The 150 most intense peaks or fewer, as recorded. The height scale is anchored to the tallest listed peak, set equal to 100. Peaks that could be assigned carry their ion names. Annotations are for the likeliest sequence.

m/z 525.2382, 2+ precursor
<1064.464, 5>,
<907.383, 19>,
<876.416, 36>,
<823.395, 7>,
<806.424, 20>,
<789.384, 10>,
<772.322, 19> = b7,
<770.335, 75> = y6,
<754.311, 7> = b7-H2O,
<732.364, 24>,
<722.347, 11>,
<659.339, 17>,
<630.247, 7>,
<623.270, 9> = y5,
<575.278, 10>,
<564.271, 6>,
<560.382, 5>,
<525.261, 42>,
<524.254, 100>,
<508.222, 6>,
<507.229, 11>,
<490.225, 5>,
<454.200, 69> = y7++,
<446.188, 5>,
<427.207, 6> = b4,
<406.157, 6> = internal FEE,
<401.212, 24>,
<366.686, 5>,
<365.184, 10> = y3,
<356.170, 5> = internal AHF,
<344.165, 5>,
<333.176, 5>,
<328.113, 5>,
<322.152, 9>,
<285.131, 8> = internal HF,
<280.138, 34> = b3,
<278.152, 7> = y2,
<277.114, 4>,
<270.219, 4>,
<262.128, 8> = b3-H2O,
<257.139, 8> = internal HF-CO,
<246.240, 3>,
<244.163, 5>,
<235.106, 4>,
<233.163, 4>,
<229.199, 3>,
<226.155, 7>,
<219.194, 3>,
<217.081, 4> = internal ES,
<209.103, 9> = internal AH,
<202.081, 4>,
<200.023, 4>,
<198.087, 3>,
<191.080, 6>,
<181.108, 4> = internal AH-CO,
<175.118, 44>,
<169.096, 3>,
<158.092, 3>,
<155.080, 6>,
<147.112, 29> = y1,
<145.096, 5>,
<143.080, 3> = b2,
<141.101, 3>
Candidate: AAHFEESMK
ID confidence: firm
Modifications: none | Formula: C45H68N12O15S | Theoretical neutral mass: 1048.4648 Da | Error: -2.8 ppm | Explained intensity: 38% | Bonds covered: 6 of 8 | Observed mass: 1048.462 Da

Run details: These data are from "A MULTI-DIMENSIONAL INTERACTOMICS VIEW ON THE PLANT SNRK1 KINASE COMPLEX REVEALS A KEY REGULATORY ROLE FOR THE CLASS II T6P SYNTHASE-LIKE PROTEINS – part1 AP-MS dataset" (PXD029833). This sample is of Arabidopsis thaliana origin. Proteolysis was carried out with trypsin.